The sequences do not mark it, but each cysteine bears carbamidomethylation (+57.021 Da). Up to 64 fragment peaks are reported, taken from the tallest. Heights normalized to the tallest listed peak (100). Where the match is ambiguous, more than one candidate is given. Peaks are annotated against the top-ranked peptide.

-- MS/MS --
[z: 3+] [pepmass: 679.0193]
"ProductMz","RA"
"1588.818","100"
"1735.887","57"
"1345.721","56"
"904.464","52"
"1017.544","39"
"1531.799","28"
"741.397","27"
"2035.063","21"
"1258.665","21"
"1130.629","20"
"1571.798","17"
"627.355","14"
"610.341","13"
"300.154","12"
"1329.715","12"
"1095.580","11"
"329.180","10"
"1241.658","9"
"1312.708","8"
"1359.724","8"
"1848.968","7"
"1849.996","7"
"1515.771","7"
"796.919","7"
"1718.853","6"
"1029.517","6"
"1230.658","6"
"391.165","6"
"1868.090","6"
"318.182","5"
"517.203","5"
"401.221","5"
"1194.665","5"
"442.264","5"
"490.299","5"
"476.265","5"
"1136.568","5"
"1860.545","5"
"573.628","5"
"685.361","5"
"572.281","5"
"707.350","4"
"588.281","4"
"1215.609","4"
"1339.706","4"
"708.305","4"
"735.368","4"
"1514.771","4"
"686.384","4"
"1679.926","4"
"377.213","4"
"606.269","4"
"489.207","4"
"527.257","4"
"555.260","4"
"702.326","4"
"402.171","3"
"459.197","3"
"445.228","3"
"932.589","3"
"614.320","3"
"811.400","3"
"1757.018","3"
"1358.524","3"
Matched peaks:
300.154 b3
318.182 internal-LFG
329.180 internal-SQL
377.213 y3
442.264 internal-SQLI
459.197 internal-GWSQ
490.299 y4
627.355 y5
741.397 y6
904.464 y7
1017.544 y8
1130.629 y9
1241.658 y10-NH3
1345.721 y11
1514.771 y12-NH3
1515.771 y12-NH3 isotope
1531.799 y12
1571.798 y13-NH3
1588.818 y13
1718.853 y14-NH3
1735.887 y14
1848.968 y15
Top hit: ADLFGWSQLIYNHITTR - secure, 99%
Mods: none | Formula: C94H139N25O26 | Monoisotopic mass: 2034.0323 Da | Intensity explained: 66% | Bond coverage: 12 of 16 | Residues whose order the peaks leave open: A1-D2, S7-Q8, T15-R17

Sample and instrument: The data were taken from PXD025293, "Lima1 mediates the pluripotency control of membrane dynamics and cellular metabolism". Sample species: Mus musculus. The protein sample was treated with trypsin for digestion. The peptides were measured on timsTOF Pro. Fragment m/z values are singly charged equivalents where a charge could be assigned, and as recorded otherwise.